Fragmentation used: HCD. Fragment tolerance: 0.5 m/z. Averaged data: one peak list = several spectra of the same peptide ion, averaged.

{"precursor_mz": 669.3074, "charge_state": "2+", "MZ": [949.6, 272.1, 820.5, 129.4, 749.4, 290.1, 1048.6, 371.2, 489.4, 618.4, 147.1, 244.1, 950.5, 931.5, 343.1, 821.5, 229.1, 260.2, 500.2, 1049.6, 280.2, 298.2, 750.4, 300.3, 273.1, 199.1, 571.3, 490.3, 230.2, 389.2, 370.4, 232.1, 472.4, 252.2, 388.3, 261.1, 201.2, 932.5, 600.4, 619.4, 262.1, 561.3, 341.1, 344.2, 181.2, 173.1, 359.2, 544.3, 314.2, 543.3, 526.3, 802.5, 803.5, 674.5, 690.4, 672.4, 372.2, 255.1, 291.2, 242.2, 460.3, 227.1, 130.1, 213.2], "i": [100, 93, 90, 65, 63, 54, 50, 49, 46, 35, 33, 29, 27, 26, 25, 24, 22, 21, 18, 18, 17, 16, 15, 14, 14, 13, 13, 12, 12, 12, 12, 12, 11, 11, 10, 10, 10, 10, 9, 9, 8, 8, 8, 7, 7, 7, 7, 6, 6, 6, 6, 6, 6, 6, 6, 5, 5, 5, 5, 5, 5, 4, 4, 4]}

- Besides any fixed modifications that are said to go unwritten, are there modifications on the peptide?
  Modified: yes (carbamidomethylation on C2).

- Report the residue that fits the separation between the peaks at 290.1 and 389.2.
  With a residue mass of 99.1, valine (V) matches the gap of 99.1.

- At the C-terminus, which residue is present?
  K (lysine).

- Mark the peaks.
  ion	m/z
y_1 +K	147.1
y_2 +L	260.2
y_3 +Q	388.3
y_4 +T	489.4
y_5 +E	618.4
y_6 +M	749.4
y_7 +A	820.5
y_8 +E	949.6
y_9 +V	1048.6
b_2 +EC(+57.02)	290.1
b_3 +V	389.2
y_1-NH3	130.1
y_2-H2O	242.2
y_3-H2O	370.4
y_4-NH3	472.4
y_5-H2O	600.4
y_7-H2O	802.5
y_8-H2O	931.5
b_2-H2O	272.1
b_3-H2O	371.2
b_4-H2O	500.2
b_5-H2O	571.3
a_5	561.3
y_5 iso1	619.4
y_6 iso1	750.4
y_7 iso1	821.5
y_8-H2O iso1	932.5
y_9 iso1	1049.6

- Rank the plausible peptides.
  1. EC(+57.02)VEAMETQLK [0.99]

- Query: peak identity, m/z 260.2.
  The signal at m/z 260.2 corresponds to y_2, namely the last 2 residues (LK), charge 1+.